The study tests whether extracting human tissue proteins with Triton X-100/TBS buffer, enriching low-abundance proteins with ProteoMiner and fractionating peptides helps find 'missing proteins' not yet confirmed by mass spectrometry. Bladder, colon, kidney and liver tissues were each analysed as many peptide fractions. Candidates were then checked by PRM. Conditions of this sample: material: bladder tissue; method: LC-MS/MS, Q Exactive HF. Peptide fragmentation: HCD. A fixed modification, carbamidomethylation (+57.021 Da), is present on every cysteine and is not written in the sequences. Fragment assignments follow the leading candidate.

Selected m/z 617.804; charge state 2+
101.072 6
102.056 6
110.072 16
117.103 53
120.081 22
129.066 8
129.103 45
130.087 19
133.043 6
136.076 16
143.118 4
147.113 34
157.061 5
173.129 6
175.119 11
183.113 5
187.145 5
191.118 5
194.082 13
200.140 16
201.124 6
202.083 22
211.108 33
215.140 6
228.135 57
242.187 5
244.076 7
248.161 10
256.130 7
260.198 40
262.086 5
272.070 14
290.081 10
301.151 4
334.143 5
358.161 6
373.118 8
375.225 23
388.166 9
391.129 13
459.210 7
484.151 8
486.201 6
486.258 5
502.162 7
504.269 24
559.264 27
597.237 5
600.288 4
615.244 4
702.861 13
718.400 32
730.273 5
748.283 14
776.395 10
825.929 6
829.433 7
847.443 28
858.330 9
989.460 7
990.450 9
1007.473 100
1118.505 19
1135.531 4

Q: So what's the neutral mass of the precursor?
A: Result 1233.593 Da; calc: (m/z − 1.00728) × 2.

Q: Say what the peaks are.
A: 147.113 (y1); 260.198 (y2); 375.225 (y3); 504.269 (y4); 718.400 (y6); 847.443 (y7); 1007.473 (y8); 1135.531 (y9); 228.135 (b2); 388.166 (b3); 129.103 (y1-18); 130.087 (y1-17); 242.187 (y2-18); 486.258 (y4-18); 829.433 (y7-18); 989.460 (y8-18); 990.450 (y8-17); 1118.505 (y9-17); 559.264 (y9-18^2+); 211.108 (b2-17); 200.140 (a2); 187.145 (int(TL-28)); 215.140 (int(TL)); 262.086 (int(CE-28)); 272.070 (int(CE-18)); 290.081 (int(CE)); 358.161 (int(LED)); 373.118 (int(CET-18)); 391.129 (int(CET)); 459.210 (int(TLED)); 101.072 (immonium Q); 102.056 (immonium E); 133.043 (immonium C(cam))

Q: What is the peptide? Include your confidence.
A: {"VQCETLEDLK": "99%"}

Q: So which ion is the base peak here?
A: Peak m/z 1007.473 -> y8: the last 8 residues (CETLEDLK), charge 1+.

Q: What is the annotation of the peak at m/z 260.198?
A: At m/z 260.198 the ion is y2, which denotes the last 2 residues (LK), charge 1+.